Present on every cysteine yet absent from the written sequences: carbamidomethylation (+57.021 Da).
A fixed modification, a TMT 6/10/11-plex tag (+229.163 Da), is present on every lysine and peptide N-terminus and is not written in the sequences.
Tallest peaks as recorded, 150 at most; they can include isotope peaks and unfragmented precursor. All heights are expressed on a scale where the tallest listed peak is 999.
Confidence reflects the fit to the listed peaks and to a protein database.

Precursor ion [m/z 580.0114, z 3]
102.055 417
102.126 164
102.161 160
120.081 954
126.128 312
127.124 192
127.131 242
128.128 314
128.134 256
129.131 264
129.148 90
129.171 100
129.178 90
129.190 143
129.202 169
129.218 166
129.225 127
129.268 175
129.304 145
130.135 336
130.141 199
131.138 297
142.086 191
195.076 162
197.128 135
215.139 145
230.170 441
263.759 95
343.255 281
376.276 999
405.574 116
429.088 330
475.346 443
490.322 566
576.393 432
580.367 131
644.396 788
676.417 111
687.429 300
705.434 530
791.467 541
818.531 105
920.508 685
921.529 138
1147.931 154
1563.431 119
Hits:
1) LFPGFEIETVK (0.99)
Modified residues: only the fixed ones; Chemical formula: C78[13C]8H134N14[15N]2O21; Error: +0.3 ppm; Explained intensity: 74%; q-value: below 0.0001; Observed mass: 1737.012 Da; Order not fixed by the main ion series: P3-G4
Peak labels:
102.055: Imm-E
120.081: Imm-F
126.128: tag reporter
127.124: tag reporter
127.131: tag reporter
128.128: tag reporter
128.134: tag reporter
129.131: tag reporter
130.135: tag reporter
130.141: tag reporter
131.138: tag reporter
230.170: tag ion
343.255: b1
376.276: y1
475.346: y2
490.322: b2
576.393: y3
644.396: b4
687.429: y4-H2O
705.434: y4
791.467: b5
920.508: b6

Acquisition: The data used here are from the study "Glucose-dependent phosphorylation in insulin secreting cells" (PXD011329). Sampled organism(s): Rattus norvegicus. RIPA lysis, TCEP reduction, iodoacetamide alkylation, methanol/chloroform precipitation, trypsin/LysC digestion, TMT10plex labelling and pooling, TiO2 phosphopeptide enrichment; nano RP-LC MS/MS on an LTQ Orbitrap Elite with C18 PepMap columns. Recorded for this sample: strain: INS-1E; material: cell lysate; medium: Krebs-Ringer bicarbonate HEPES buffer; multiplexed conditions: high glucose 16.7 mM and low glucose 2.5 mM at 5, 30 and 60 min. enzyme=trypsin. The spectra were recorded on LTQ Orbitrap Elite.